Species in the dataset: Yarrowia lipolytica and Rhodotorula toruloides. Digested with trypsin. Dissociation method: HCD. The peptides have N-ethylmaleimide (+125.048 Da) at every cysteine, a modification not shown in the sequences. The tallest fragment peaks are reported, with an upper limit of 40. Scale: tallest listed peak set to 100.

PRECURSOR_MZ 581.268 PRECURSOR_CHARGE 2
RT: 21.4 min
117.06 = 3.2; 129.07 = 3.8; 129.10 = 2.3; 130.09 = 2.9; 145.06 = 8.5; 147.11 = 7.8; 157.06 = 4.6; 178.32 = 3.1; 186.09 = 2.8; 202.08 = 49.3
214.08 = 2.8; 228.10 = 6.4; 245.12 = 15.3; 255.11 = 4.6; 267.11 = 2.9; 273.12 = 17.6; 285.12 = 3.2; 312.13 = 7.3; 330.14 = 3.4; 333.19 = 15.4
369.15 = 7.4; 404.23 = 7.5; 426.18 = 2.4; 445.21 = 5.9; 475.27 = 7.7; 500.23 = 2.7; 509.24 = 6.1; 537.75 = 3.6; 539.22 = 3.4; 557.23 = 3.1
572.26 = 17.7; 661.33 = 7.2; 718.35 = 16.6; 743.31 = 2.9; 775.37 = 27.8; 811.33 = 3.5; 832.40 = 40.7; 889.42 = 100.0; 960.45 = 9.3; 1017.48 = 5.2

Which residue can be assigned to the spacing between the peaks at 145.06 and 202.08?
Subtraction gives 57.02, which matches the residue mass of glycine (G) (57.02).

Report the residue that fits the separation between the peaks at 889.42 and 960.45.
Difference 71.03, in line with alanine (A) (residue mass 71.04).

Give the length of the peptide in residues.
Residue count: 14.

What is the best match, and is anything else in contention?
- SGGAGGGGGEAAWK [high, 99%]

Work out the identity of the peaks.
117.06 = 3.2 a2; 129.07 = 3.8 int(GA); 129.10 = 2.3 y1-H2O; 130.09 = 2.9 y1-NH3; 145.06 = 8.5 b2; 147.11 = 7.8 y1; 157.06 = 4.6 unknown; 178.32 = 3.1 unknown; 186.09 = 2.8 int(GGA); 202.08 = 49.3 b3
214.08 = 2.8 unknown; 228.10 = 6.4 unknown; 245.12 = 15.3 a4; 255.11 = 4.6 b4-H2O; 267.11 = 2.9 unknown; 273.12 = 17.6 b4; 285.12 = 3.2 unknown; 312.13 = 7.3 b5-H2O; 330.14 = 3.4 b5; 333.19 = 15.4 y2
369.15 = 7.4 b6-H2O; 404.23 = 7.5 y3; 426.18 = 2.4 unknown; 445.21 = 5.9 y10++; 475.27 = 7.7 y4; 500.23 = 2.7 y12-H2O++; 509.24 = 6.1 y12++; 537.75 = 3.6 y13++; 539.22 = 3.4 unknown; 557.23 = 3.1 unknown
572.26 = 17.7 prec-H2O++; 661.33 = 7.2 y6; 718.35 = 16.6 y7; 743.31 = 2.9 unknown; 775.37 = 27.8 y8; 811.33 = 3.5 b12-H2O; 832.40 = 40.7 y9; 889.42 = 100.0 y10; 960.45 = 9.3 y11; 1017.48 = 5.2 y12

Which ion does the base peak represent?
The annotation at m/z 889.42 is y10, which stands for the last 10 residues (GGGGGEAAWK), charge 1+.

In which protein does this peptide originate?
PCI domain-containing protein (FGENESH: predicted gene_6.287, A0A0K3CCL8, Rhodotorula toruloides), residues 297 to 310; the same sequence is also encoded elsewhere (other genes: 1).

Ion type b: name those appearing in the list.
b2, b3, b4 and b5.